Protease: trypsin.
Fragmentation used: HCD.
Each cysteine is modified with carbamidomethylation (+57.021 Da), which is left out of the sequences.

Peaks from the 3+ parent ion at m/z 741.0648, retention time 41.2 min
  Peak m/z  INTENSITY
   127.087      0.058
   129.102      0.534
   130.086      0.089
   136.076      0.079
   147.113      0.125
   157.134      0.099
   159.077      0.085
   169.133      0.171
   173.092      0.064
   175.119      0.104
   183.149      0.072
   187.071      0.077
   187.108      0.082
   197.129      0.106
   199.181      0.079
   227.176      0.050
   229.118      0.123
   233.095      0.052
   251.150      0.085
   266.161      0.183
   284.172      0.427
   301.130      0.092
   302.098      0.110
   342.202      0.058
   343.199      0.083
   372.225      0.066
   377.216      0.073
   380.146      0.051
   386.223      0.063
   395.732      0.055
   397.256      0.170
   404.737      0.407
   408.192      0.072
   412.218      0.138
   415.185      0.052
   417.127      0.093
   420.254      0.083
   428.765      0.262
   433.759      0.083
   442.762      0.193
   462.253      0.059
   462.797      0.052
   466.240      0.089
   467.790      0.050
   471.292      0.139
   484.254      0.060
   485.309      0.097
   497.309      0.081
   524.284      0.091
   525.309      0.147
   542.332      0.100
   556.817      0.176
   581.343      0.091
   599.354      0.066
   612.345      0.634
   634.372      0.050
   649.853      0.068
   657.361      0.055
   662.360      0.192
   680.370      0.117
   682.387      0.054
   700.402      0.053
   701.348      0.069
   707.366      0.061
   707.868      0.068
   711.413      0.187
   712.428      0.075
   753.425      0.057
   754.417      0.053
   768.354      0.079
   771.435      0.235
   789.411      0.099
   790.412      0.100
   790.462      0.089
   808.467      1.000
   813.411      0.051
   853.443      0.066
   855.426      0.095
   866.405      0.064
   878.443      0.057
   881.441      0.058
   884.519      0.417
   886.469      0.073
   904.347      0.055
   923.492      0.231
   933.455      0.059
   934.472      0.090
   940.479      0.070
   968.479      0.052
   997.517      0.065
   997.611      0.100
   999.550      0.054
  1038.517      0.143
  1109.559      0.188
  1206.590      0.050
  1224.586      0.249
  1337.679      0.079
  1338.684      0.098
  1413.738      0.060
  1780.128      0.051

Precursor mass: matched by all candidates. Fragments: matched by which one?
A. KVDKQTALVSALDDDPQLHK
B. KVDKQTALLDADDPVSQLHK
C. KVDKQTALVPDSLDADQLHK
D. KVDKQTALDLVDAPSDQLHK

B, sequence KVDKQTALLDADDPVSQLHK. How many b and y ions match? 14 for A, 28 for B, 14 for C and 17 for D.

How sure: 0.99
Ions assigned:
* 808.467 = y7
* 612.345 = y5
* 129.102 = y1-H2O
* 284.172 = y2
* 884.519 = b8
* 404.737 = y7^2
* 1224.586 = y11
* 771.435 = b7
* 923.492 = y8
* 442.762 = b8^2
* 662.360 = int. PVSQLH
* 1109.559 = y10
* 711.413 = y6
* 266.161 = y2-H2O
* 556.817 = b10^2
* 169.133 = int. PV-CO
* 397.256 = y3
* 525.309 = y4
* 1038.517 = y9
* 471.292 = b4
* 412.218 = int. PVSQ
* 147.113 = y1
* 229.118 = int. LD
* 302.098 = int. DAD
* 197.129 = int. PV
* 997.611 = b9
* 1338.684 = y12 13C
* 417.127 = int. DADD
* 581.343 = b5-H2O
* 130.086 = y1-NH3
* 466.240 = int. SQLH
* 790.462 = y7-H2O
* 159.077 = int. DA-CO
* 251.150 = int. LH
* 343.199 = b3
* 433.759 = b8-H2O^2
* 187.108 = int. VS
* 1337.679 = y12
* 199.181 = int. LL-CO
* 187.071 = int. DA
* 377.216 = b7-H2O^2
* 649.853 = b12^2
* 707.868 = b13^2 13C
* 599.354 = b5
* 997.517 = y18^2
* 173.092 = int. TA
* 386.223 = b7^2
* 707.366 = b13^2
* 1413.738 = b13
* 462.253 = y8^2
* 342.202 = int. LLD
* 753.425 = b7-H2O
* 395.732 = y7-H2O^2
* 682.387 = b6-H2O
* 754.417 = b7-NH3
* 700.402 = b6
* 415.185 = int. LDAD
* 1206.590 = y11-H2O
* 227.176 = int. LL